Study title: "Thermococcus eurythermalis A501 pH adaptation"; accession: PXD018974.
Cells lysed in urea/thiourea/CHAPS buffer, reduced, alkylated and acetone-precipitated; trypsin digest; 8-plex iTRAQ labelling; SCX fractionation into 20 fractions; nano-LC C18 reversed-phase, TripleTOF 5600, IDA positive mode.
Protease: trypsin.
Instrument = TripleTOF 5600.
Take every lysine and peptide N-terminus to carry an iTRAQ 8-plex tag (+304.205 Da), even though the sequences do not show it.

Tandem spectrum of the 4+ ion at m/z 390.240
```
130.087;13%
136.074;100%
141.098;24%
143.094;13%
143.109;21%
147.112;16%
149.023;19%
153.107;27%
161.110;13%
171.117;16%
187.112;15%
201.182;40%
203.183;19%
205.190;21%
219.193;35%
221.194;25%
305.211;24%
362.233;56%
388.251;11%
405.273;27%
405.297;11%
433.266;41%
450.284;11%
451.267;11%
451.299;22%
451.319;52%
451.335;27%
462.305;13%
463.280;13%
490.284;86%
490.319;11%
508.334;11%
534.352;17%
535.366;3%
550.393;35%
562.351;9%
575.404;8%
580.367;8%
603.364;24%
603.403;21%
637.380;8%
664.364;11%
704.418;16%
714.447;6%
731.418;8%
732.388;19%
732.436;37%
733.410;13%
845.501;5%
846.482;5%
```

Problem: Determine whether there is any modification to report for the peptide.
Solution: None to report.

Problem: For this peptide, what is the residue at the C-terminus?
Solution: K (lysine).

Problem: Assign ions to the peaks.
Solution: 451.319 y1; 550.393 y2; 362.233 b1; 433.266 b2; 490.284 b3; 603.364 b4; 732.436 b5; 845.501 b6; 405.273 a2; 462.305 a3; 704.418 a5; 136.074 immonium Y; 305.211 intact tag

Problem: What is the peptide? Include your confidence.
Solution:
1. GAGLELYVK (high, 99%)

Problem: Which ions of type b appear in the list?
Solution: b1, b2, b3, b4, b5 and b6.

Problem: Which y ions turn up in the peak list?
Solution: y1 and y2.

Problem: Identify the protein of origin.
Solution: AMP phosphorylase (TEU_10940, A0A097QWF0), residues 447 to 455.

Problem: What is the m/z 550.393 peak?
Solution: The signal at m/z 550.393 is annotated y2: the last 2 residues (VK), charge 1+.